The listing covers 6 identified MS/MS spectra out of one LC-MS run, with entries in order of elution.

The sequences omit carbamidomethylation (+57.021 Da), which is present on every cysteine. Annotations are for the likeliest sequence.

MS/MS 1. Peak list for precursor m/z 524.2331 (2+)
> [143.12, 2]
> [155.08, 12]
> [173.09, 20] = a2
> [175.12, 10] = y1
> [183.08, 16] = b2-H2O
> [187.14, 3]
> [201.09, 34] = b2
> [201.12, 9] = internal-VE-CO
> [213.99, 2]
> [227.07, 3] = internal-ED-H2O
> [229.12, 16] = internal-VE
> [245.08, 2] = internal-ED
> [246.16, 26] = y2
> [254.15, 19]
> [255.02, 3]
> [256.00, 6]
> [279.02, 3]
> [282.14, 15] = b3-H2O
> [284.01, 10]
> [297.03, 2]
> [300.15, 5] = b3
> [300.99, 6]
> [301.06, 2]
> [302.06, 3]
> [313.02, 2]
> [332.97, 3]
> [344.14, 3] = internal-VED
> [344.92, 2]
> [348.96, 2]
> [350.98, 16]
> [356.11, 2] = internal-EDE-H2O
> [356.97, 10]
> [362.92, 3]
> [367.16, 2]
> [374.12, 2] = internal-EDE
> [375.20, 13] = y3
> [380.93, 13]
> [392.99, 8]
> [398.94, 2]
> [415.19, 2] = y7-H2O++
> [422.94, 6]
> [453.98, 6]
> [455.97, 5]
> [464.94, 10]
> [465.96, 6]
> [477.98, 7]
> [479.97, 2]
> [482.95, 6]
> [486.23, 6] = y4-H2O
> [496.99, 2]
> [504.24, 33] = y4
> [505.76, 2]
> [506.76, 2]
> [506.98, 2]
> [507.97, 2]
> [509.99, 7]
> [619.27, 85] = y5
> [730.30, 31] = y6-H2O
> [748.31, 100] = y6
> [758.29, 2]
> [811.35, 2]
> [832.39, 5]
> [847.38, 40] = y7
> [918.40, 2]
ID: EAVEDEEAR (0.99)

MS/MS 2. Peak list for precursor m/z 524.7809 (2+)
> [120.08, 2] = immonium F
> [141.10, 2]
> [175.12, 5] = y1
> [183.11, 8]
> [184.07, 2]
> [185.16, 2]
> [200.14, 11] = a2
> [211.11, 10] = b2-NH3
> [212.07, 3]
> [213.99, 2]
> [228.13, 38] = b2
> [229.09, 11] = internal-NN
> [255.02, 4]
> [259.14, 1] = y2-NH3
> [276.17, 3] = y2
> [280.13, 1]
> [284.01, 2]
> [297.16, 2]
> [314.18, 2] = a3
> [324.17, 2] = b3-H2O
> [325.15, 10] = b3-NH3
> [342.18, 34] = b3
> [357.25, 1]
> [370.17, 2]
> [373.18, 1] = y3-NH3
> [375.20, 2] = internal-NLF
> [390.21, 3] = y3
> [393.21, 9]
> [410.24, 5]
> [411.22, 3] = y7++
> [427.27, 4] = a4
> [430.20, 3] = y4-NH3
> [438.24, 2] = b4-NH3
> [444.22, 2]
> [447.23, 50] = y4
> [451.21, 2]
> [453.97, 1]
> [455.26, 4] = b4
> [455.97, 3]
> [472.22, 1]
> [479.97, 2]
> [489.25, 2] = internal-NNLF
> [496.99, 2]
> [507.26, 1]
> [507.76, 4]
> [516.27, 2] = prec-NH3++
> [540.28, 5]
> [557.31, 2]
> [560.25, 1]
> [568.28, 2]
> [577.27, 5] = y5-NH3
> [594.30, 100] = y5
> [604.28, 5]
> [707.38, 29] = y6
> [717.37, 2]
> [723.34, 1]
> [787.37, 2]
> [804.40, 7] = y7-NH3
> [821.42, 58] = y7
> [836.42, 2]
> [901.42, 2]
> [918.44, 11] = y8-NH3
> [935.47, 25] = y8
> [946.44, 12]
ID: INNLFGNTR (0.99)

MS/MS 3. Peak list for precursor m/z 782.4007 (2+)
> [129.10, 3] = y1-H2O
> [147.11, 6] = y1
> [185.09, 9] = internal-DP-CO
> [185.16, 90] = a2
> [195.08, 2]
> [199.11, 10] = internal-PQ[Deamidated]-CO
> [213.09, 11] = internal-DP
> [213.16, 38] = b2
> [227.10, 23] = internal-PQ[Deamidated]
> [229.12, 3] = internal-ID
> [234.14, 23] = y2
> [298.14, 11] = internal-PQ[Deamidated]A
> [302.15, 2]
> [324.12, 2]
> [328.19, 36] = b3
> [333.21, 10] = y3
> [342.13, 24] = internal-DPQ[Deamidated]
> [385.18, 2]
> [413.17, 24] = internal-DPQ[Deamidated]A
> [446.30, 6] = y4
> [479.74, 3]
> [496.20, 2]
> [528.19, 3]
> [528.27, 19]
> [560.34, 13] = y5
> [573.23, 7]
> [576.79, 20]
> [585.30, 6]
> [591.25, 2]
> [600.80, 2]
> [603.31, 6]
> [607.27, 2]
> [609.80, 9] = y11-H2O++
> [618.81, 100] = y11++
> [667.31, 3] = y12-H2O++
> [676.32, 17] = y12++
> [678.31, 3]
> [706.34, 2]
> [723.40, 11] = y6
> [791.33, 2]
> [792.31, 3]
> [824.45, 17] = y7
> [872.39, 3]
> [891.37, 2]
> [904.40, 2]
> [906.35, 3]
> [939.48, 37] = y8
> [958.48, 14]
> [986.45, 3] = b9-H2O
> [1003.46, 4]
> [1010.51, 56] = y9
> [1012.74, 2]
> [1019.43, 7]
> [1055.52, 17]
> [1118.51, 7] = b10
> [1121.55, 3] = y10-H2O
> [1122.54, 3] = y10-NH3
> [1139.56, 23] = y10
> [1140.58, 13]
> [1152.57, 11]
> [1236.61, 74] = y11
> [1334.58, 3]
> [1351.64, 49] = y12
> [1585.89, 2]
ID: VIDPQ[Deamidated]ADTYNLVSK (0.99)

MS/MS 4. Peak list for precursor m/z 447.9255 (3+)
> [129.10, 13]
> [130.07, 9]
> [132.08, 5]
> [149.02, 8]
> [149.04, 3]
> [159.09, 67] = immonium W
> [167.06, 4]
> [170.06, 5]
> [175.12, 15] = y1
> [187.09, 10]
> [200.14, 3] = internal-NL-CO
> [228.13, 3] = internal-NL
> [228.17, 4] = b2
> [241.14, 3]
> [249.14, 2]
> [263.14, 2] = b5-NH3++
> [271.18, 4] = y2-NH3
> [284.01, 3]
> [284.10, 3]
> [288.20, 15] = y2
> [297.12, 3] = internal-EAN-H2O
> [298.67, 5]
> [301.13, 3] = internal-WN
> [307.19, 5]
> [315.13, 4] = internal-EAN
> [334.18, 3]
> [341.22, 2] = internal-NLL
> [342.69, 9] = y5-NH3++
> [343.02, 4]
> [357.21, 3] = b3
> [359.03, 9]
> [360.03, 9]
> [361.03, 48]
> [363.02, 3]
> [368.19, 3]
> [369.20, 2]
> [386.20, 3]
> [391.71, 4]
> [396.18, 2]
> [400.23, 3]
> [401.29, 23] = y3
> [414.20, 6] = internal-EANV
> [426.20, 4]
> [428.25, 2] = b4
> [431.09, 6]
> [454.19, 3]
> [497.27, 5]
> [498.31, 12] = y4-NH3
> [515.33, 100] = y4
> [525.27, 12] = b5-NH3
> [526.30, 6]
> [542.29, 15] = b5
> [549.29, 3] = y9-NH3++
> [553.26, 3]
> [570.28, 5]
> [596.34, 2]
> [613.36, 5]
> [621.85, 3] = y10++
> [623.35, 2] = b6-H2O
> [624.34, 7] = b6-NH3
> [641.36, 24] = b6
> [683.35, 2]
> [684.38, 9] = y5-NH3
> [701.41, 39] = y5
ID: VKEANVWNLLR (0.99)

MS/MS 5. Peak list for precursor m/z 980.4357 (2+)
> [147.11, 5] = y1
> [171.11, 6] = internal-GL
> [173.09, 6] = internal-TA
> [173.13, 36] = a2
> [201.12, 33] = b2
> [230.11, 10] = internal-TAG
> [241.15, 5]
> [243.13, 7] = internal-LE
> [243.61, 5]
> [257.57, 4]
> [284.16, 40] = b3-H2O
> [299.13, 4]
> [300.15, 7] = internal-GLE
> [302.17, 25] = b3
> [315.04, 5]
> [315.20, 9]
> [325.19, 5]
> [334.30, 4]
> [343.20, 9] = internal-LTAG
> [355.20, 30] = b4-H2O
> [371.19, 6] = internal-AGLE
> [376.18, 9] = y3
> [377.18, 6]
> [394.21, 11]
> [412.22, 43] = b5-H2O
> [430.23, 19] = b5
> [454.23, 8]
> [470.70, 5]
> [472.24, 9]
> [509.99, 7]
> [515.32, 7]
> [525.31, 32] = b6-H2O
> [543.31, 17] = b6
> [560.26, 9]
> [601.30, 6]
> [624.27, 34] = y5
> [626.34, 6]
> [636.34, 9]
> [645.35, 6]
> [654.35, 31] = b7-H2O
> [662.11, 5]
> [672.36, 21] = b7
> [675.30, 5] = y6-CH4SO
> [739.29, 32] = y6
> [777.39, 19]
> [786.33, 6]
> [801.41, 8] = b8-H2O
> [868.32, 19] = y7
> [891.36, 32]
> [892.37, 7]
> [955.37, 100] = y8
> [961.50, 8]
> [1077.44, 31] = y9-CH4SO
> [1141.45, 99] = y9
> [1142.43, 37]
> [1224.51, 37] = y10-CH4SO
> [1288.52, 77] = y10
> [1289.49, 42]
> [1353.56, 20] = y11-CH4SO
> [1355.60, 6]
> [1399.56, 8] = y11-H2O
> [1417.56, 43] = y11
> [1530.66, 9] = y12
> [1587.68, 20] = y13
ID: SLTAGLEFWSEDTM[Oxidation]NDK (0.99)

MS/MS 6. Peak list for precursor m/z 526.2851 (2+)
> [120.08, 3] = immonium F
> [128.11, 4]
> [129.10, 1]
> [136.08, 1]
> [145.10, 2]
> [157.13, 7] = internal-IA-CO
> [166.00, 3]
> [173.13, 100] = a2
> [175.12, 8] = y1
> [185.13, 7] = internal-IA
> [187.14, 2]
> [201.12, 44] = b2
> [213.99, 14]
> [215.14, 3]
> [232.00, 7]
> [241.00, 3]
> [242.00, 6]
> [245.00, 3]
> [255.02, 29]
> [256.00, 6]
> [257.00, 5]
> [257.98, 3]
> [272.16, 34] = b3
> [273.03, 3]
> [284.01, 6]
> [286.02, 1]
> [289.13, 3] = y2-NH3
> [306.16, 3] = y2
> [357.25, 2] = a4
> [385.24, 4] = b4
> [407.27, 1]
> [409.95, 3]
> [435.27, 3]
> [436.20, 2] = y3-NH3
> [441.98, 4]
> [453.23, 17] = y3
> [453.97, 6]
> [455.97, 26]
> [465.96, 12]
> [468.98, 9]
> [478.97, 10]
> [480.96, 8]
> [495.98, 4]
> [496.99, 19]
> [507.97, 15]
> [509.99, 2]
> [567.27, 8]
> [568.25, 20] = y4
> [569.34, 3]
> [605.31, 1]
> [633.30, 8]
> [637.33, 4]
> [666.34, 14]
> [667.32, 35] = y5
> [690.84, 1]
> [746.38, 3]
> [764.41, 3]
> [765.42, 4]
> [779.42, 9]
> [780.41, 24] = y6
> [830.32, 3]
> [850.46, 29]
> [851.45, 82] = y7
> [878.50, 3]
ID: SIALVN[Deamidated]FMR (0.99)

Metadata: Source organism: Homo sapiens. The protease used was trypsin. Method used for fragmentation: HCD.